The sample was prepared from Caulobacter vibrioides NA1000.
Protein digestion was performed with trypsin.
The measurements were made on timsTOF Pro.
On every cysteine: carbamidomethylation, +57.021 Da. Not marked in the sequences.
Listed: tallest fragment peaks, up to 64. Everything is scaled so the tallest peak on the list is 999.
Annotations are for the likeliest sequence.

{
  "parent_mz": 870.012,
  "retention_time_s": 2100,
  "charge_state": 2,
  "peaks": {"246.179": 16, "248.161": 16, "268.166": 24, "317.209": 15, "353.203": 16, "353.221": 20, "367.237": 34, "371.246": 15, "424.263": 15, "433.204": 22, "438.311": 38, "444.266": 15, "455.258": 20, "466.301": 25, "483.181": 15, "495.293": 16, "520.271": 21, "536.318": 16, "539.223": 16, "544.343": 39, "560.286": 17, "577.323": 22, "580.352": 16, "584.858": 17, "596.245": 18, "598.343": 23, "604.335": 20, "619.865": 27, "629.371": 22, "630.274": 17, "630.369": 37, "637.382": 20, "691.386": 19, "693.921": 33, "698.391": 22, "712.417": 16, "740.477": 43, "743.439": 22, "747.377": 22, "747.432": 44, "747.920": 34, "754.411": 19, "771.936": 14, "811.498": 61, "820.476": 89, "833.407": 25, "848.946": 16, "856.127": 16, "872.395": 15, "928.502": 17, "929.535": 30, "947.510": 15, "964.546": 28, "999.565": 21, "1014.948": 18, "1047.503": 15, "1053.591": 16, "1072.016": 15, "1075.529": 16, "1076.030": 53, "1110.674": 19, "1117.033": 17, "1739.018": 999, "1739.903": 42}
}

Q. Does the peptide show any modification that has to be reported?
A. No reportable modification.

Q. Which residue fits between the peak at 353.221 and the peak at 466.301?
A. Observed 113.080, residue mass 113.084, matched to leucine or isoleucine (L/I).

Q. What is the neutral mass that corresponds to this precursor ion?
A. 1738.009 Da; that is (m/z − 1.00728) times 2.

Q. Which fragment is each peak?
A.
246.179	y2
544.343	y5
740.477	y7
811.498	y8
1110.674	y12
693.921	y14 2+
743.439	y15 2+
820.476	y17 2+
353.221	b4
466.301	b5
629.371	b6
999.565	b11
598.343	b13 2+
747.432	b16 2+
1739.018	precursor

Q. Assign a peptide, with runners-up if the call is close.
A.
1) VPGVLYGGGKAPVNIAVK (prob. 99%)

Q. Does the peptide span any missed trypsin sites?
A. Yes; the enzyme missed 1, after K10.